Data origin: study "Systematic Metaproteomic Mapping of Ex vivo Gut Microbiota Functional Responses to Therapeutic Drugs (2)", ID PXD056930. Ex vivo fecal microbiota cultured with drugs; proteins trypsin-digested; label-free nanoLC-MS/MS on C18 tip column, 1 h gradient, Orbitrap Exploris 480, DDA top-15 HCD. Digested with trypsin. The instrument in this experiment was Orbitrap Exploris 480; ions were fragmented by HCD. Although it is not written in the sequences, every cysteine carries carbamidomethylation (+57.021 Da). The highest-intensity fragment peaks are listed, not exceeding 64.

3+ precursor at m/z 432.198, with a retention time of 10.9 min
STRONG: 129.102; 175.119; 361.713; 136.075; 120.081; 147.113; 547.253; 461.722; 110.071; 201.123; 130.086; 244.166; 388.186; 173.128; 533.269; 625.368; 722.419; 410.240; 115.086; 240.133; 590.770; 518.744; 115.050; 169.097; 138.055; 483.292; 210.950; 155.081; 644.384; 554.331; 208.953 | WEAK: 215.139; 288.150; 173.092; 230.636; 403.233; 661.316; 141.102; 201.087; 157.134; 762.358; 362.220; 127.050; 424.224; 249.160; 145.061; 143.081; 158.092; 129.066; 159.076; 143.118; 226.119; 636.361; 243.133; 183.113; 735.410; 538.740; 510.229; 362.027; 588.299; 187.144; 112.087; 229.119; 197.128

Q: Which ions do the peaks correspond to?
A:
- y1 +R, 175.119
- y3^2 +RE, 230.636
- y4^2 +D, 288.150
- y6^2 +AE, 388.186
- y7^2 +F, 461.722
- y8^2 +N, 518.744
- y9^2 +G, 547.253
- y10^2 +S, 590.770
- b2 +GG, 115.050
- y1-NH3, 158.092
- y8-NH3^2, 510.229
- y9-NH3^2, 538.740
- immonium R-NH3, 112.087
- immonium F, 120.081

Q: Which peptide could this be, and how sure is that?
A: GGSGNFAEDRER
Est. probability: 0.99

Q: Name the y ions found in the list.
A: y1, y3, y4, y6, y7, y8, y9 and y10.

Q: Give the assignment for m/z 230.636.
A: Assignment for m/z 230.636: y3^2, i.e. the last 3 residues (RER), charge 2+.

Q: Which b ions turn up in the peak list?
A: b2.